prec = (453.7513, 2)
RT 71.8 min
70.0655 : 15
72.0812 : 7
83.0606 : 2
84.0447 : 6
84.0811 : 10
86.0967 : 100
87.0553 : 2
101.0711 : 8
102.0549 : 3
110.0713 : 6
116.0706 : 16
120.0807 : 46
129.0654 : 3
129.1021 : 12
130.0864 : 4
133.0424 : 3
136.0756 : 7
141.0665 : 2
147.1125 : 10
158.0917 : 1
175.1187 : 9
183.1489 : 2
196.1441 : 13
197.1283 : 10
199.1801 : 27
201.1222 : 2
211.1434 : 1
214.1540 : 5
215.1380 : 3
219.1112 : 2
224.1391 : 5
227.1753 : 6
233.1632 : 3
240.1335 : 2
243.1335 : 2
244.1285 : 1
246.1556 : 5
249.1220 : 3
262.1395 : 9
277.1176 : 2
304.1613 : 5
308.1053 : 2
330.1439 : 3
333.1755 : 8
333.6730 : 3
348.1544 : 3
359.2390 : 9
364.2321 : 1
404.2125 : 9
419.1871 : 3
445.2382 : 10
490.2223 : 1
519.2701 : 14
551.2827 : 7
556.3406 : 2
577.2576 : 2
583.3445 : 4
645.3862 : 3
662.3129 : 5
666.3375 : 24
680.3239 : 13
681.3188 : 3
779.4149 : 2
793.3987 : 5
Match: LLEFAADK
Estimated confidence: high, 99%
Modifications: none | Matched intensity: 60% | Measured neutral mass: 905.488 Da | Stretches of unproven order: none
Annotation: immonium E-H2O at 84.0447, immonium K-NH3 at 84.0811, immonium L/I at 86.0967, immonium E at 102.0549, immonium F at 120.0807, y1-H2O at 129.1021, y1-NH3 at 130.0864, y1 at 147.1125, a2 at 199.1801, LE-CO internal at 215.1380, FA internal at 219.1112, b2 at 227.1753, LE internal at 243.1335, y2-H2O at 244.1285, EF-CO internal at 249.1220, y2 at 262.1395, EF internal at 277.1176, EFA-H2O internal at 330.1439, y3 at 333.1755, EFA internal at 348.1544, y4 at 404.2125, precursor-NH3++ at 445.2382, y5 at 551.2827, y6-H2O at 662.3129, y6 at 680.3239, y7 at 793.3987

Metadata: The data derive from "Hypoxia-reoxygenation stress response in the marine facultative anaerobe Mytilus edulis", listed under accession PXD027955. The biological material was derived from Mytilus edulis. The sample was digested using trypsin. Note that the instrument was Q Exactive.